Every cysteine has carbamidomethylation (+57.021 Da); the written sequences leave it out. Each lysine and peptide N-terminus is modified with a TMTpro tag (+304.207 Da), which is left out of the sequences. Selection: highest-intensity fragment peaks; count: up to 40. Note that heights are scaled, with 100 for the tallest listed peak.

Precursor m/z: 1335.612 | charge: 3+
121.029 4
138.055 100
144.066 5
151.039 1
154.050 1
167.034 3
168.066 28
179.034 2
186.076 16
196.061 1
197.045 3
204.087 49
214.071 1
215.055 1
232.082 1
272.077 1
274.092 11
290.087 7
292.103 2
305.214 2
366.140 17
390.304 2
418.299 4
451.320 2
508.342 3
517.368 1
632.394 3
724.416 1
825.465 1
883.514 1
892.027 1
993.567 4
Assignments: 451.320 (y1 +K); 508.342 (y2 +G); 724.416 (y4 +SE); 825.465 (y5 +T); 418.299 (b1 +I); 517.368 (b2 +V); 632.394 (b3 +D); 390.304 (a1); 138.055 (HexNAc fragment); 144.066 (HexNAc fragment); 168.066 (HexNAc-2H2O); 186.076 (HexNAc-H2O); 204.087 (HexNAc); 274.092 (NeuAc-H2O); 292.103 (NeuAc); 366.140 (HexHexNAc); 892.027 (Y0++); 993.567 (Y1++); 305.214 (cleaved tag)
Possible sequences:
* IVDVNLTSEGK with an N-glycan of about 2222 Da, composition not settled | 90%
Precursor neutral mass: 4003.814 Da

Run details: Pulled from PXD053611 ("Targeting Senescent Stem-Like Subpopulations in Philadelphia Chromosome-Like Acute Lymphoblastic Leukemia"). Sampled organism(s): Mus musculus. Cells were lysed, digested, desalted and labelled with TMT16, then pooled. The pool was separated by high-pH HPLC into 40 fractions concatenated to 20. Phosphopeptides were enriched with TiO2 and analysed on a Q Exactive HF. Sample details: run type: fraction series; material: leukemia cells from xenograft; health: CRLF2-rearranged Ph-like B-cell acute lymphoblastic leukemia; treatment: ruxolitinib in vivo; extract: TiO2 phosphopeptide enrichment; mixed channels: ruxolitinib 0, 3, 7, 28, 56 days in two xenograft models; fraction: 20. Proteolysis was carried out with trypsin. MS2 spectra: HCD, acquired on Q Exactive HF.